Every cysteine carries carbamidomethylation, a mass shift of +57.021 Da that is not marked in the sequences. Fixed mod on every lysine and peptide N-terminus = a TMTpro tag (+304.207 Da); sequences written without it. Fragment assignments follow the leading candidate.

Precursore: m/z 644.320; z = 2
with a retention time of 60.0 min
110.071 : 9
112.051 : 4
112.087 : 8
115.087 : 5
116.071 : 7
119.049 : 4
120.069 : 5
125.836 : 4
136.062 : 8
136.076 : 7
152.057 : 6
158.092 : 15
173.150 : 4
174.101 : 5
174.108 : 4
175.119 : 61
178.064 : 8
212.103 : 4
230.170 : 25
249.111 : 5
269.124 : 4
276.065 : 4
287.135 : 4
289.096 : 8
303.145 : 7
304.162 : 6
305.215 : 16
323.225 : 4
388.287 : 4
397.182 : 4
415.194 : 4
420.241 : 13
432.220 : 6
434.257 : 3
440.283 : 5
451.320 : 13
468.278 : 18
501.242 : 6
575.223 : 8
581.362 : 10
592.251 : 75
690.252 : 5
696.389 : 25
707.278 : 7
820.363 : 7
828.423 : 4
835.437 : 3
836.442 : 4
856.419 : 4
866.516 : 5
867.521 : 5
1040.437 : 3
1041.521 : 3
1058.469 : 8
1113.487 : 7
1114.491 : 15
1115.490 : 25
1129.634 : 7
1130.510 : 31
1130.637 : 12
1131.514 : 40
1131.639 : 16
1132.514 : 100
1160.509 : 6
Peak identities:
112.087 immonium R-NH3
136.076 immonium Y
158.092 y1-NH3
175.119 y1
287.135 y2-NH3
304.162 y2
305.215 cleaved tag
415.194 y3-NH3
432.220 y3
440.283 a1
468.278 b1
575.223 y4-NH3
581.362 b2
592.251 y4
690.252 y5-NH3
696.389 b3
707.278 y5
820.363 y6
828.423 a4
856.419 b4
Best hit: YLDCQER
Chance of being right: 99%
Lower-ranked matches: none
Mods: only the fixed ones | Chemical formula: C48[13C]7H87N13[15N]2O18S | Monoisotopic mass: 1286.6250 Da | Explained intensity: 39% | Bonds covered: 6 of 6 | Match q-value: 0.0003 | Protein: Leucine-rich repeat-containing protein 17 (LRRC17, Q8N6Y2) | Location: 64-70 | Stretches of unproven order: none

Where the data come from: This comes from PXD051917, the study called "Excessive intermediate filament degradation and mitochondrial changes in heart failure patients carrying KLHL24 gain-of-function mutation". Organism of origin: Homo sapiens. Proteolytic enzyme: trypsin. Which instrument and fragmentation? Orbitrap Exploris 480 and HCD.